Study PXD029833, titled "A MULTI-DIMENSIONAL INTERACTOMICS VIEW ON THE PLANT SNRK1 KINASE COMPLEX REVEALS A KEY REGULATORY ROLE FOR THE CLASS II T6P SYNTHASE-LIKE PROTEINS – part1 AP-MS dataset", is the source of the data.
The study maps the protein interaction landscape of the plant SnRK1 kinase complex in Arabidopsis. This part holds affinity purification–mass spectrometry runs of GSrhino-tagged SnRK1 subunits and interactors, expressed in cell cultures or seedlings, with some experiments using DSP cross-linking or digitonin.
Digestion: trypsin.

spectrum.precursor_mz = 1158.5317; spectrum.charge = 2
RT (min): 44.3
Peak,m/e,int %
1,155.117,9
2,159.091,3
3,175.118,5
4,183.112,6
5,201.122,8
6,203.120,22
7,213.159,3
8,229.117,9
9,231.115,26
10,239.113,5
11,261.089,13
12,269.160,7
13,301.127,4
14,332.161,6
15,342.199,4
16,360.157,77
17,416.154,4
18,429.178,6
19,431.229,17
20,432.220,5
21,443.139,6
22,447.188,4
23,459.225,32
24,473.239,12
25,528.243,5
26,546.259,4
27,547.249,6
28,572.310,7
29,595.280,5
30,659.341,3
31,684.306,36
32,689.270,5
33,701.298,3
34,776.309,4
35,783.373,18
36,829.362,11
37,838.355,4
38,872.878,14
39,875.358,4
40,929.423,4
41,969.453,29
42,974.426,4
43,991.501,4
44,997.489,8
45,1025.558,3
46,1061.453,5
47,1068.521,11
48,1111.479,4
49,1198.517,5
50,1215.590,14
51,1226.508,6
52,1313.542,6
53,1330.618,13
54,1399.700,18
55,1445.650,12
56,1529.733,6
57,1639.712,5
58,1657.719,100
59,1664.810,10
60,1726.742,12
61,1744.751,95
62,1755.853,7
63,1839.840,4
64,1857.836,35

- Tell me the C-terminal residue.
  L/I = leucine or isoleucine.

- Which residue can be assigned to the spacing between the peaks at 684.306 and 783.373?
  The spacing comes out at 99.067. That corresponds to valine (V), residue mass 99.068.

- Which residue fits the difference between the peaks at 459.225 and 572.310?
  The interval measures 113.085 and matches leucine or isoleucine (L/I), residue mass 113.084.

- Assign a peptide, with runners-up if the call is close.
  VMEVISPDDDFVWVHDYHL, 0.99

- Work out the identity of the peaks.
  * 159.091 = imm W
* 183.112 = internal-IS-H2O
* 201.122 = internal-IS
* 203.120 = a2
* 213.159 = internal-VI
* 229.117 = internal-EV
* 231.115 = b2
* 261.089 = internal-ME
* 269.160 = y2
* 301.127 = internal-YH
* 332.161 = a3
* 342.199 = internal-EVI
* 360.157 = b3
* 416.154 = internal-HDY
* 431.229 = a4
* 432.220 = y3
* 443.139 = internal-PDDD
* 459.225 = b4
* 473.239 = internal-MEVI
* 547.249 = y4
* 572.310 = b5
* 659.341 = b6
* 684.306 = y5
* 689.270 = internal-PDDDFV
* 783.373 = y6
* 829.362 = y13^2
* 872.878 = y14^2
* 929.423 = y15^2
* 969.453 = y7
* 1068.521 = y8
* 1215.590 = y9
* 1330.618 = y10
* 1445.650 = y11
* 1639.712 = y13-H2O
* 1657.719 = y13
* 1726.742 = y14-H2O
* 1744.751 = y14
* 1839.840 = y15-H2O
* 1857.836 = y15

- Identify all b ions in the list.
  b2, b3, b4, b5 and b6.